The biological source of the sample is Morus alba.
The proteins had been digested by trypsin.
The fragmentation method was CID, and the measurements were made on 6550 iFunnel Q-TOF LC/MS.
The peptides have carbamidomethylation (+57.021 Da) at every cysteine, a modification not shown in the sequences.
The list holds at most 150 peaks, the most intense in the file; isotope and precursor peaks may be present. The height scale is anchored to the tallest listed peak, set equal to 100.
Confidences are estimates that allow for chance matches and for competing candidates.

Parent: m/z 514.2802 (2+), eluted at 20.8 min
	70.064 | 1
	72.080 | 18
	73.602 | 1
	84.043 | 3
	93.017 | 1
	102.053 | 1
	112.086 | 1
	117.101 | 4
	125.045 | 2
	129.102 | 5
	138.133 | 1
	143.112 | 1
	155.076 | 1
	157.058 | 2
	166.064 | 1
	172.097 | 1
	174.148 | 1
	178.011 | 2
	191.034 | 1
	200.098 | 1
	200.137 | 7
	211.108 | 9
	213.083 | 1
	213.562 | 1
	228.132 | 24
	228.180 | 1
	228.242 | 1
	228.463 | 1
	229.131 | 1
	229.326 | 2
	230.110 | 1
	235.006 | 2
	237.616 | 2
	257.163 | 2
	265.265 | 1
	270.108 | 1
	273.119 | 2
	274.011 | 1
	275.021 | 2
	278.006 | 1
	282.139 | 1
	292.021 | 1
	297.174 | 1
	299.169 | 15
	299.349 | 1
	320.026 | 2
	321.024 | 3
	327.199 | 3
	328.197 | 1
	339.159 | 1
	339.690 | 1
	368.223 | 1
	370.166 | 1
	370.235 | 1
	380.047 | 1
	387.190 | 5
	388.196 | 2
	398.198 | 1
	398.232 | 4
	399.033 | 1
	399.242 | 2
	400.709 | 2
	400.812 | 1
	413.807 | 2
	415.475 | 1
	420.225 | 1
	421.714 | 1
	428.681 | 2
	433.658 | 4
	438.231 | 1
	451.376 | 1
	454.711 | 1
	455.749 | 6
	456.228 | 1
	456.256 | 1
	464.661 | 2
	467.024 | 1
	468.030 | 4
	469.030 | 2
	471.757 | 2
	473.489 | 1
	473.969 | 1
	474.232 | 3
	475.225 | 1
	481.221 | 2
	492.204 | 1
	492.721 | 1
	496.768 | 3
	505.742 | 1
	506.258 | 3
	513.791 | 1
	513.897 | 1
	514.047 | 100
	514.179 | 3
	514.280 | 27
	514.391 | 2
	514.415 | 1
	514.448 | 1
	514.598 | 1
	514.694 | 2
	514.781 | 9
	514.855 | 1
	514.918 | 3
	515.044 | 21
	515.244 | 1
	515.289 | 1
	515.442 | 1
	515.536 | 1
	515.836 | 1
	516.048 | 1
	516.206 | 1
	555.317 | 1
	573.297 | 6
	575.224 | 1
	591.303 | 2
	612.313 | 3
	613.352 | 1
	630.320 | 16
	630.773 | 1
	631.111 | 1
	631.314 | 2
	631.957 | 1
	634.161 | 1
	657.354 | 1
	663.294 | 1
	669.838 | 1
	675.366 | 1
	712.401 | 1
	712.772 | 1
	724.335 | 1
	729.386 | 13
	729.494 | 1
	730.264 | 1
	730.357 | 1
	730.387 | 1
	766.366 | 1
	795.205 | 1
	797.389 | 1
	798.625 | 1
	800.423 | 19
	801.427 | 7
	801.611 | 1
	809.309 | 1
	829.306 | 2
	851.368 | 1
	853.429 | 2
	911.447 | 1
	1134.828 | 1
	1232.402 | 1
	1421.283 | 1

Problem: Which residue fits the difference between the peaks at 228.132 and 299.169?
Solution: For a gap of 71.037, the match is alanine (A), with residue mass 71.037.

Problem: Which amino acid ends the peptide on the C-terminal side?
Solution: The residue is arginine (R).

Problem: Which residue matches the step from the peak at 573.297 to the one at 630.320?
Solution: The separation is 57.023, consistent with glycine (G) at residue mass 57.021.

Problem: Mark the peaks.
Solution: 514.280 -> prec 2+ | 228.132 -> b2 | 800.423 -> y8 | 72.080 -> immonium V | 630.320 -> y6 | 299.169 -> b3 | 729.386 -> y7 | 211.108 -> b2-NH3 | 200.137 -> a2 | 801.427 -> y8 isotope | 573.297 -> y5 | 455.749 -> y9-H2O 2+ | 387.190 -> y3 | 398.232 -> b4 | 474.232 -> y4 | 84.043 -> immonium Q-NH3 | 612.313 -> y6-H2O | 327.199 -> int AVGV | 400.709 -> y8 2+ | 388.196 -> y3 isotope | 853.429 -> b9 | 273.119 -> y2-NH3 | 70.064 -> immonium P | 370.166 -> y3-NH3 | 112.086 -> immonium R-NH3 | 911.447 -> y9-NH3 | 438.231 -> b5-NH3 | 456.228 -> y9-NH3 2+ | 282.139 -> b3-NH3

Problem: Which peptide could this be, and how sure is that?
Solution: VQAVGVSPDR, 0.99

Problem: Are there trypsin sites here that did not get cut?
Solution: It has none.